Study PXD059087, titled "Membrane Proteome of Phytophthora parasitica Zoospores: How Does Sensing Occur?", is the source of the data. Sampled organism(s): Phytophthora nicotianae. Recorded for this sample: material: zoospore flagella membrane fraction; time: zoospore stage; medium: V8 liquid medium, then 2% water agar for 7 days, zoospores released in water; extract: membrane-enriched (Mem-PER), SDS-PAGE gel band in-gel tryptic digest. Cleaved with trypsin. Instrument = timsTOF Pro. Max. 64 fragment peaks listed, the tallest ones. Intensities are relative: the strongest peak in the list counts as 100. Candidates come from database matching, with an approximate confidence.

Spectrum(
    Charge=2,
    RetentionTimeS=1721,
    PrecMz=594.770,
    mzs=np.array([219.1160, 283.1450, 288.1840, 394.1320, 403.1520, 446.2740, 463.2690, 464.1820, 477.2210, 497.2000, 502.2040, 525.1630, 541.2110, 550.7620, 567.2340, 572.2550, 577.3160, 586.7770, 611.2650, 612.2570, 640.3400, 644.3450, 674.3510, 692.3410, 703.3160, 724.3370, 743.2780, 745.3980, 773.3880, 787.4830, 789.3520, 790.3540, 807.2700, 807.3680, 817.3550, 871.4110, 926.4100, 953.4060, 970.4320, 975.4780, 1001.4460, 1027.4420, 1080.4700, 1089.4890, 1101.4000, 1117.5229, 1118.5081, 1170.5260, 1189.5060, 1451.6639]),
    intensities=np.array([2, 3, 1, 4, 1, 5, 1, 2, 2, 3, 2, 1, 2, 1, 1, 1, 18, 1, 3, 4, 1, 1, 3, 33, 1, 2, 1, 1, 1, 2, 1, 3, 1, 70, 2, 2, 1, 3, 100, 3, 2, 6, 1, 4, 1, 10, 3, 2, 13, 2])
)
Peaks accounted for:
* 970.4320 = y8
* 807.3680 = y7
* 692.3410 = y6
* 577.3160 = y5
* 446.2740 = y4
* 497.2000 = b4
* 953.4060 = y8-NH3
* 219.1160 = b2
* 789.3520 = y7-H2O
* 743.2780 = b6
* 525.1630 = YDDM internal
Rank 1: AFYDDMTLGR
Reliability: confident, 99%
Not ruled out: nothing close
Explained intensity: 71%
Bond coverage: 5 of 9
Specificity: one end was not made by the enzyme
Order not fixed by the main ion series: A1-F2, T7-R10